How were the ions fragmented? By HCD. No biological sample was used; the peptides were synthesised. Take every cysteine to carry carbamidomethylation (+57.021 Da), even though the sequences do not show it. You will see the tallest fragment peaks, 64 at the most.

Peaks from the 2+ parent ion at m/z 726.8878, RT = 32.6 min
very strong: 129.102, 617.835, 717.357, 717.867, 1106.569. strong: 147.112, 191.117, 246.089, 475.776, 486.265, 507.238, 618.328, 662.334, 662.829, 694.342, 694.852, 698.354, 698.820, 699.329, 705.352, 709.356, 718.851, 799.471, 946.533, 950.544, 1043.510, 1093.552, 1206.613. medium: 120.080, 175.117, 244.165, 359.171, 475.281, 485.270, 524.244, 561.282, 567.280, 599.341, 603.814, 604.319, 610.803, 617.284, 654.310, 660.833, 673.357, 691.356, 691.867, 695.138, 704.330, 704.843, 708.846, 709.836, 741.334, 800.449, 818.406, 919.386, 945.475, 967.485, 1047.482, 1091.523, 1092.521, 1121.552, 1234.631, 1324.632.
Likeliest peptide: AFKCFSILTTHK
Probability correct: 0.99
Close rivals: none
Formula: C67H105N17O17S
Precursor mass error: +1.1 ppm
Backbone bonds with an ion: 9 of 11
Precursor neutral mass: 1451.761 Da
Peaks accounted for:
- 120.080: Imm-F
- 129.102: y(1)-H2O
- 147.112: y(1)
- 191.117: a(2)
- 486.265: y(4)
- 507.238: b(4)
- 599.341: y(5)
- 617.835: y(10) 2+
- 654.310: b(5)
- 691.356: y(11) 2+
- 741.334: b(6)
- 799.471: y(7)
- 946.533: y(8)
- 1106.569: y(9)